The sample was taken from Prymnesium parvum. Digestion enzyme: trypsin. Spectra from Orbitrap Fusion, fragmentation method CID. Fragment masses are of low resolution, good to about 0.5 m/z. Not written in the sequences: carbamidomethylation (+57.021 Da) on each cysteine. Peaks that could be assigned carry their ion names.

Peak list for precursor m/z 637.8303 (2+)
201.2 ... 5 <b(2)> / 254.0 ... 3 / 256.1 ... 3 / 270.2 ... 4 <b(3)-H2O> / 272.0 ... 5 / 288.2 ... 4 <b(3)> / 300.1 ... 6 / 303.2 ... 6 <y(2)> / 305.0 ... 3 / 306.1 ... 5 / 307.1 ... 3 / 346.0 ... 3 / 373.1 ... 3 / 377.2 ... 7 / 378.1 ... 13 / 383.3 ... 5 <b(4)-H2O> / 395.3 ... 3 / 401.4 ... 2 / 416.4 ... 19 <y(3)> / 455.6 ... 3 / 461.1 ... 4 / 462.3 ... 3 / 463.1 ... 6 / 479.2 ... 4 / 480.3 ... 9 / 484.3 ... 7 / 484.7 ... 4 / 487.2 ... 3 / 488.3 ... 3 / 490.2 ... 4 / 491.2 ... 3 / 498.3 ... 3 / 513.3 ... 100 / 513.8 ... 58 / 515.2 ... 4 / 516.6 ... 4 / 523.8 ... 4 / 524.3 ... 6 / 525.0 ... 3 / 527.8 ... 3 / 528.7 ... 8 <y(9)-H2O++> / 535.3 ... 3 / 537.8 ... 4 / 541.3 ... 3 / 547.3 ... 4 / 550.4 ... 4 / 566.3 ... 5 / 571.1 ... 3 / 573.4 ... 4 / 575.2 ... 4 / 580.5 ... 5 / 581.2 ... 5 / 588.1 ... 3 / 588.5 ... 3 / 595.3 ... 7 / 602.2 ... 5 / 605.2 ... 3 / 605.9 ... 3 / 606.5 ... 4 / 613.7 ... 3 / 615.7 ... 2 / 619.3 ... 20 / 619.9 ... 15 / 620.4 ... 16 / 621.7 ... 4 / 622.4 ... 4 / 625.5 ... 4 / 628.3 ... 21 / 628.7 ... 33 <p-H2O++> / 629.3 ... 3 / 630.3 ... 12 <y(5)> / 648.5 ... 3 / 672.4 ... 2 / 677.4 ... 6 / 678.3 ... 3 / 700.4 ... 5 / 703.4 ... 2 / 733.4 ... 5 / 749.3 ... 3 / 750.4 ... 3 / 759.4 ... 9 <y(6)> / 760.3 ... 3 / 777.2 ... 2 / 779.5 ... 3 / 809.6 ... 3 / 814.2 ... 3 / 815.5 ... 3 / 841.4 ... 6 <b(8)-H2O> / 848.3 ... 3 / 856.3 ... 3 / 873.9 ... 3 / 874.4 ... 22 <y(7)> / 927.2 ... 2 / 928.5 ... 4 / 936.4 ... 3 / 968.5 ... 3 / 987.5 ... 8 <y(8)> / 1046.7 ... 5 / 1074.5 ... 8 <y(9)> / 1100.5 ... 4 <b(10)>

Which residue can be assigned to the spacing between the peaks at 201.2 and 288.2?
The two peaks differ by 87.0; this matches serine (S), residue mass 87.0.

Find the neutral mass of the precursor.
Taking the proton mass 1.00728 off the m/z and then multiplying by 2 gives 1273.646 Da.

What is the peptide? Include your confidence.
LSSIDEDVLQR
Conf.: very strong